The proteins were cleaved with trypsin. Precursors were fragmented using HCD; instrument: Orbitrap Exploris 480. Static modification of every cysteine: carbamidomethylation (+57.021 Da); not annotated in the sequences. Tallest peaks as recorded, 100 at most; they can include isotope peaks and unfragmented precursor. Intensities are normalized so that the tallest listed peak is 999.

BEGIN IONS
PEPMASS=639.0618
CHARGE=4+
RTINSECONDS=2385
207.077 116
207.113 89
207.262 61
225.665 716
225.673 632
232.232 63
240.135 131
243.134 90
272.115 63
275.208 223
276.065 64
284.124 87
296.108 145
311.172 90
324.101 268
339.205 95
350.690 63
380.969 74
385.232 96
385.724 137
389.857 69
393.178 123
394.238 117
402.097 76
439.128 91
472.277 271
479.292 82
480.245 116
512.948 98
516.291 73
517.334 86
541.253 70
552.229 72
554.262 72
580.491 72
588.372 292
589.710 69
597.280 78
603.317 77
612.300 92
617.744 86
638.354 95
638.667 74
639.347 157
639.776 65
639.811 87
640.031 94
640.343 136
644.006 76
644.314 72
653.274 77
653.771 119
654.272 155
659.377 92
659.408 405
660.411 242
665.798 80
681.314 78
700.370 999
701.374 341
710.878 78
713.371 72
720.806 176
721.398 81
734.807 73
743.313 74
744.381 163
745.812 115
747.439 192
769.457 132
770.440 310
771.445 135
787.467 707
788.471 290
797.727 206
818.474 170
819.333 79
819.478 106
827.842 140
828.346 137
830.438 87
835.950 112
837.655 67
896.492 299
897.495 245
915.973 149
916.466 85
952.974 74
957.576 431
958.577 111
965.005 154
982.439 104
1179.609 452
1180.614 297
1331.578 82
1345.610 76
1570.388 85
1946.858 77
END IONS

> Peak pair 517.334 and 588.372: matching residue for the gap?
Gap: 71.038 | Match: alanine (A) | Residue mass: 71.037

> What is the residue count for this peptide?
Number of residues: 22.

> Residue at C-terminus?
Lysine, written K.

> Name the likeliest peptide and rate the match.
YCDSVVCHINGYQGIQAALEKK
Probability correct: 99%
Other contenders: none

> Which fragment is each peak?
y7 787.467; y9 957.576; y6 659.408; y7-NH3 770.440; y5 588.372; y7 iso1 788.471; b2 324.101; y6 iso1 660.411; y2 275.208; b11^2 iso2 654.272; y17^2 965.005; a2 296.108; y7-NH3^2 385.724; y7-NH3 iso1 771.445; y7-H2O 769.457; b11^2 iso1 653.771; y7^2 394.238; y9 iso1 958.577; y7-H2O^2 385.232; b3 439.128; y4 517.334; y9^2 479.292; b11^2 653.274; b12^2 734.807

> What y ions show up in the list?
y2, y4, y5, y6, y7, y9 and y17.

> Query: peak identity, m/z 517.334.
That's y4 at m/z 517.334, in other words the last 4 residues (LEKK), charge 1+.

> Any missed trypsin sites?
missed=1; after K21.

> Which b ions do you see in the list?
b2, b3, b11 and b12.